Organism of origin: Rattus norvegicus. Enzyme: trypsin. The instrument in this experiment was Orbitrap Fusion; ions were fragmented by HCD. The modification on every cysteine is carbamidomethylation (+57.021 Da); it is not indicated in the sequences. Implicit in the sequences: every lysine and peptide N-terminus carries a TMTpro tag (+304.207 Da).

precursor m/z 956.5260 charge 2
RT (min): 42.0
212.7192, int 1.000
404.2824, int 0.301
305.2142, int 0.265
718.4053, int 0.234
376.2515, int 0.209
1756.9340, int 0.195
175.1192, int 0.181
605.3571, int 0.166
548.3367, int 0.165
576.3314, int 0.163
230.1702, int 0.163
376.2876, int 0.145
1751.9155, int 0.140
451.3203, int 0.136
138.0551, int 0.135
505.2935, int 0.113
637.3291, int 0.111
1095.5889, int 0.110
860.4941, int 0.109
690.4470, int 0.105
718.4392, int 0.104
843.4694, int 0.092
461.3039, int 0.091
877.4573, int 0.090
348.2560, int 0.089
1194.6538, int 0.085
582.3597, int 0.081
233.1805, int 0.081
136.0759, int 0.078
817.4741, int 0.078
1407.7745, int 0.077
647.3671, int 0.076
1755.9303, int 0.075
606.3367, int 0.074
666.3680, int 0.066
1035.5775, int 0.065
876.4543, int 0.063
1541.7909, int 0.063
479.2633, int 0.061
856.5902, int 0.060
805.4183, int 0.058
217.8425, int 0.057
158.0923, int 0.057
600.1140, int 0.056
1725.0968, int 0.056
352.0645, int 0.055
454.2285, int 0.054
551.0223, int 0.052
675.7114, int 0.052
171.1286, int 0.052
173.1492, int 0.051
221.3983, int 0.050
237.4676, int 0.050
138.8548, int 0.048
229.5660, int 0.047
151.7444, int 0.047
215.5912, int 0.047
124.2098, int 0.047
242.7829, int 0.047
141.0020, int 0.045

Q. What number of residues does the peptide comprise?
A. Its length is 17 residues.

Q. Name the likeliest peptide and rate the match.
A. AEAAAVAGLSTPGSLHR
Posterior probability: 90%

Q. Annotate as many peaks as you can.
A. tag ion = 305.2142 | b5 = 718.4053 | b1 = 376.2515 | y1 = 175.1192 | a3 = 548.3367 | b3 = 576.3314 | b2 = 505.2935 | y11 = 1095.5889 | a1 = 348.2560 | y12 = 1194.6538 | b6 = 817.4741 | y15 = 1407.7745 | b4 = 647.3671 | y6 = 666.3680 | y1-NH3 = 158.0923

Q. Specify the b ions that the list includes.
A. b1, b2, b3, b4, b5 and b6.

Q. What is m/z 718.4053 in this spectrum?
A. The signal at m/z 718.4053 corresponds to b5, namely the first 5 residues (AEAAA), charge 1+.

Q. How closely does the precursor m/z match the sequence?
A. That is an error of -6.5 ppm, since the calculated m/z is 956.5322.

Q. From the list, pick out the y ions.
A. y1, y6, y11, y12 and y15.